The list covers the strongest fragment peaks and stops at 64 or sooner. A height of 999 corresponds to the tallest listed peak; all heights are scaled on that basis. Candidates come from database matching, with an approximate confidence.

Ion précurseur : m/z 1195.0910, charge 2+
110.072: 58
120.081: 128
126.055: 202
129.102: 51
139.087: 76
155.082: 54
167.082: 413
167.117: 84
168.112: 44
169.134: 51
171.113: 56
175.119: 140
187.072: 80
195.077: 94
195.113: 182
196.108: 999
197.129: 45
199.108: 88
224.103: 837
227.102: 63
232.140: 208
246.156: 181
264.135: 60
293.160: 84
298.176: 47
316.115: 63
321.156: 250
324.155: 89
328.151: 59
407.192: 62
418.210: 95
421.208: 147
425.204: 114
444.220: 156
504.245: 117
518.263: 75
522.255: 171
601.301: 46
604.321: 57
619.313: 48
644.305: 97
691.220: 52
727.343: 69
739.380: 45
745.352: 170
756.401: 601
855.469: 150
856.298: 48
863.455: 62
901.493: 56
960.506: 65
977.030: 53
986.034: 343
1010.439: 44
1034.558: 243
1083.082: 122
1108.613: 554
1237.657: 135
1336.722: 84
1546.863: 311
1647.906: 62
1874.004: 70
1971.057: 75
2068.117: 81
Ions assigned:
175.119,y1 +R
246.156,y2 +A
756.401,y8
855.469,y9 +V
1108.613,y12 +PGV
1237.657,y13 +E
1336.722,y14 +V
1546.863,y16 +PI
1647.906,y17 +T
1874.004,y19 +PE
1971.057,y20 +P
986.034,y20 2+
2068.117,y21 +P
1034.558,y21 2+
1083.082,y22 2+ +P
739.380,y8-NH3
977.030,y20-H2O 2+
224.103,b3-H3PO4
321.156,b4-H3PO4
418.210,b5-H3PO4
644.305,b7-H3PO4
745.352,b8-H3PO4
155.082,int(PG)
167.117,int(PP-CO)
169.134,int(VP-CO)
171.113,int(GI)
195.113,int(PP)
197.129,int(VP)
199.108,int(TP)
227.102,int(PE)
324.155,int(PPE)
328.151,int(PET)
421.208,int(PPPE)
425.204,int(PPET)
518.263,int(PPPPE)
522.255,int(PPPET)
619.313,int(PPPPET)
Top candidate: GS[Phospho]PPPPETPIVEPGVVPGGGIEAR, probability 99%
Mods: phosphorylation on S2 | Elemental formula: C103H166N27O36P | Precursor mass error: -2.2 ppm | Protein: Fso1 (so, Q7SDK1) | Location: 259-282 | Species: Neurospora crassa | Neutral mass: 2388.167 Da | Stretches of unproven order: G1-S2, P6-E7, P9-I10, P13-V15, P17-E22

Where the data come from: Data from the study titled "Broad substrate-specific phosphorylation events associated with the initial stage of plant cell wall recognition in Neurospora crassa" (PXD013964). Species of origin: Neurospora crassa. Experimental condition: strain: FGSC 2489; genotype: wild type; medium: Vogel's salts, pre-grown on 2% sucrose; treatment: D-glucose; dose: 2 mM; time: 2 minute; extract: IMAC phosphopeptide enrichment. The proteins underwent trypsin digestion. Spectra from Q Exactive.